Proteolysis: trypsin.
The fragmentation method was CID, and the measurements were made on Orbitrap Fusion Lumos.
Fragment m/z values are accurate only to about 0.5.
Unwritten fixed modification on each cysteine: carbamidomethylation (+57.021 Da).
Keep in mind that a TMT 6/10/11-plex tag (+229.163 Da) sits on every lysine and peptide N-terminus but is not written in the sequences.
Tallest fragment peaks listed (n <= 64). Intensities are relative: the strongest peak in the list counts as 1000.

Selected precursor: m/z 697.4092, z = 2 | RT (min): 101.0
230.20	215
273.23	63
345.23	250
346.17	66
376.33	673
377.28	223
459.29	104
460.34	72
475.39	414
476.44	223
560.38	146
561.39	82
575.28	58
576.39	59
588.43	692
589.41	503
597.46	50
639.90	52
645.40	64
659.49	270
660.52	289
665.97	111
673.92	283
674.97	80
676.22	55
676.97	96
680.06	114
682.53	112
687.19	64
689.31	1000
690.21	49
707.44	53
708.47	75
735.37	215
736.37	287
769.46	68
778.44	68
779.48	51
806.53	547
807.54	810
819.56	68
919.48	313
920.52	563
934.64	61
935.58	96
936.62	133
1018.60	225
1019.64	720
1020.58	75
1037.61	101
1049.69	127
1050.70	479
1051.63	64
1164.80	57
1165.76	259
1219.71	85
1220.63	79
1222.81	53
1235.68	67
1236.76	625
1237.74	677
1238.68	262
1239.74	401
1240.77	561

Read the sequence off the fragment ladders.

At charge 2+, a precursor m/z of 697.4092 gives a neutral mass of 1392.804 Da.

y-ion ladder, read starting at the C-terminus, from H2O plus a proton (19.018):
y1 376.33: +357.31 = K(+229.16)
y2 475.39: +99.06 = V
y3 588.43: +113.04 = L/I
y4 659.49: +71.06 = A
y5 806.53: +147.04 = F
y6 935.58: +129.05 = E
y7 1049.69: +114.11 = N
Last y ion to whole peptide (MH+): 344.12 = D with the terminal +229.16

Beginning at a proton (1.007), read the b ions from the N-terminus:
b1 345.23: +344.22 = D with the terminal +229.16
b2 459.29: +114.06 = N
b4 735.37: +276.08 = maybe E + F, or E + M(+15.99), or L/I + Y; order not shown
b6 919.48: +184.11 = maybe A + L/I, or P + S; order not shown
b7 1018.60: +99.12 = V
Step from the final b ion to the whole peptide (MH+ - H2O): 357.20 = K(+229.16)

We match the spectrum to DNEFALVK, calculated mass 1392.802 Da. Telling L from I takes more than these masses.

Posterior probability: 0.99
Assignments:
b1	345.23
y1	376.33
y1 isotope	377.28
b2	459.29
y2	475.39
a3	560.38
y3	588.43
y4	659.49
parent-NH3 2+	689.31
a4	707.44
b4	735.37
a5	778.44
y5	806.53
b6	919.48
y6	935.58
b7	1018.60
y7	1049.69